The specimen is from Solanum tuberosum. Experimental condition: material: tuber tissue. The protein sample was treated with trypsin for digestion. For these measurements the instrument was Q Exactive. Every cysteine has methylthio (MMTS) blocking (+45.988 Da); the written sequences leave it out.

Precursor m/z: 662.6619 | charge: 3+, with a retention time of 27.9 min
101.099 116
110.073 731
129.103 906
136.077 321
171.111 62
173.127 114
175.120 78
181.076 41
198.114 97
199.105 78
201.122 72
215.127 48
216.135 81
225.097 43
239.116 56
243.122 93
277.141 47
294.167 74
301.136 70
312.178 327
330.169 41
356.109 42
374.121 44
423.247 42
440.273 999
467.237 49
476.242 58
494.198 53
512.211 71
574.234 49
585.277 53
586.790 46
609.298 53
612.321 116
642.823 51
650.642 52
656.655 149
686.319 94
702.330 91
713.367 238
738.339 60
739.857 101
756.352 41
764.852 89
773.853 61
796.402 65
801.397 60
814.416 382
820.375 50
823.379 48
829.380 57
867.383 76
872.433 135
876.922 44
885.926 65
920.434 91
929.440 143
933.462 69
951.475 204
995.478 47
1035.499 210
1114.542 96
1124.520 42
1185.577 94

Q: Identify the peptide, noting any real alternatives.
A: KSLEEDVAYHTTGDHRK
Chance of being right: 0.99

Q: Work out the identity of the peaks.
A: 440.273 is y3, 129.103 is y1-H2O, 110.073 is immonium H, 814.416 is y7, 136.077 is immonium Y, 713.367 is y6, 1035.499 is b9, 951.475 is y8, 656.655 is prec-H2O^3+, 929.440 is y16^2+, 872.433 is b8, 612.321 is y5, 173.127 is int SL-CO, 1114.542 is y9, 1185.577 is y10, 920.434 is b16^2+, 702.330 is b6, 764.852 is y13^2+, 216.135 is b2, 199.105 is b2-NH3, 294.167 is int HR, 201.122 is int SL, 933.462 is y8-H2O, 796.402 is y7-H2O, 885.926 is y15^2+, 171.111 is int VA, 773.853 is b14^2+, 801.397 is b7, 476.242 is y8^2+, 829.380 is y14^2+, 239.116 is int HT, 642.823 is y11^2+, 820.375 is y14-H2O^2+, 467.237 is y8-H2O^2+, 586.790 is b10^2+, 876.922 is y15-H2O^2+, 374.121 is int EED, 356.109 is int EED-H2O, 423.247 is y3-NH3, 756.352 is y13-NH3^2+
Probable second peptide in the scan: QNYTPEKEKEEYEAAR, 3+, precursor 662.31. Ions: 175.120 is y1, 609.298 is y5, 738.339 is y6, 867.383 is y7, 995.478 is y8, 1124.520 is y9